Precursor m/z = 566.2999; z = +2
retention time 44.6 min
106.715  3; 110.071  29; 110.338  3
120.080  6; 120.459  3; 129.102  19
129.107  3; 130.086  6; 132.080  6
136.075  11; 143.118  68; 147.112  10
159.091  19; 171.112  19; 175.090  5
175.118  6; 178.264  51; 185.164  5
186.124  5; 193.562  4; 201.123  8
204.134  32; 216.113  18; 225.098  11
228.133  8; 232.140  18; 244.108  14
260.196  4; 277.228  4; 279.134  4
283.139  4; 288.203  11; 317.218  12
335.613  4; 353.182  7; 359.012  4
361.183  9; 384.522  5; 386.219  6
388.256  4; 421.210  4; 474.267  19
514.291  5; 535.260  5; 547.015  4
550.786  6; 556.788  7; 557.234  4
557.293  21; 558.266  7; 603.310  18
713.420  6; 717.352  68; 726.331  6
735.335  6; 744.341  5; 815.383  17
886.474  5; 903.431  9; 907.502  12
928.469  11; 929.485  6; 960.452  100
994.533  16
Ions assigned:
y_1	147.112
y_2	204.134
y_3	317.218
y_4	388.256
y_8	907.502
y_9	994.533
b_2	225.098
b_5	558.266
b_6	744.341
b_7	815.383
b_8	928.469
y_1-18	129.102
y_1-17	130.086
y_2-18	186.124
b_6-18	726.331
precursor-18^2+	557.293
int. SGYL	421.210
immonium H	110.071
immonium Y	136.075
immonium W	159.091
Sequences that fit:
1. HSGYLWAIGK 0.99
Chemical formula: C54H78N14O13
Cleavages seen: 7 of 9
Neutral mass: 1130.585 Da
Probably mixed in: AVGWNELEGR, charge 2, m/z 565.78; its peaks: b_2 171.112, y_1 175.118, b_3 228.133, y_2 232.140, y_3 361.183, y_4 474.267, y_5 603.310, y_6 717.352, y_7 903.431, y_8 960.452

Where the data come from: Experimental condition: organism: Papio (baboon). The peptides result from digestion with trypsin. MS/MS on Orbitrap Fusion Lumos, fragmentation by HCD.